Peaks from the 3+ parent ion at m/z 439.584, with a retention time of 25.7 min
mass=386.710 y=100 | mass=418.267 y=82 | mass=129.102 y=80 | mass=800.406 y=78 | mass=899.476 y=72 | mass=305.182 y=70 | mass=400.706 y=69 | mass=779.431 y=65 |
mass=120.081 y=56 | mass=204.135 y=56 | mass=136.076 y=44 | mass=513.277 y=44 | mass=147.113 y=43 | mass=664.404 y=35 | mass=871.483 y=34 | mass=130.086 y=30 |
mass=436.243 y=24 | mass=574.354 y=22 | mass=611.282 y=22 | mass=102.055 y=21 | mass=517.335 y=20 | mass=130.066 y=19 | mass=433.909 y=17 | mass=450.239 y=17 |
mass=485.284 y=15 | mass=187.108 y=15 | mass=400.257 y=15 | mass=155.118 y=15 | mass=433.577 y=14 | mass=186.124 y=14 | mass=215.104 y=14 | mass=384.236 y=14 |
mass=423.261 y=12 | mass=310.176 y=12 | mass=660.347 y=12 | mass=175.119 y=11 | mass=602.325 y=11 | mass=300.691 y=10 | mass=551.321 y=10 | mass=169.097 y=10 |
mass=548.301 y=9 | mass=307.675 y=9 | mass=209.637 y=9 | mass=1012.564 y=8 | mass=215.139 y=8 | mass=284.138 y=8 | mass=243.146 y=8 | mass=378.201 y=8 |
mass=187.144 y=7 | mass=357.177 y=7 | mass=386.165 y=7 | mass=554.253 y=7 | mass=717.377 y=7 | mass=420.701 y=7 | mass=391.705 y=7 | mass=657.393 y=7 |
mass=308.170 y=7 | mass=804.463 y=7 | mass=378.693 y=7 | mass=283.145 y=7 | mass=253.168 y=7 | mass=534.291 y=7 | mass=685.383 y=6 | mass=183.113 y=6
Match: ILQMQRELTGK
Est. probability: 80%
Runners-up: ILQMRQELTGK (15%)
Two adjacent residues could be the other way round.
Observed mass: 1315.730 Da
Annotation (first sequence): 102.055 [immonium E], 129.102 [y1-H2O], 130.086 [y1-NH3], 147.113 [y1], 186.124 [y2-H2O], 187.108 [y2-NH3], 204.135 [y2], 209.637 [y4 2+], 305.182 [y3], 400.257 [y4-H2O], 418.267 [y4], 433.577 [precursor-H2O 3+], 433.909 [precursor-NH3 3+], 450.239 [b7 2+], 548.301 [b9-H2O 2+], 602.325 [y10 2+], 871.483 [a7], 899.476 [b7], 1012.564 [b8]

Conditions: Organisms in this study: Cellulophaga lytica and Pseudosulfitobacter pseudonitzschiae. Conditions of this sample: material: cells from agar colonies; medium: RMAR agar (1.2% agar). Protease for the digest: trypsin. Measured on Orbitrap Exploris 480 (HCD).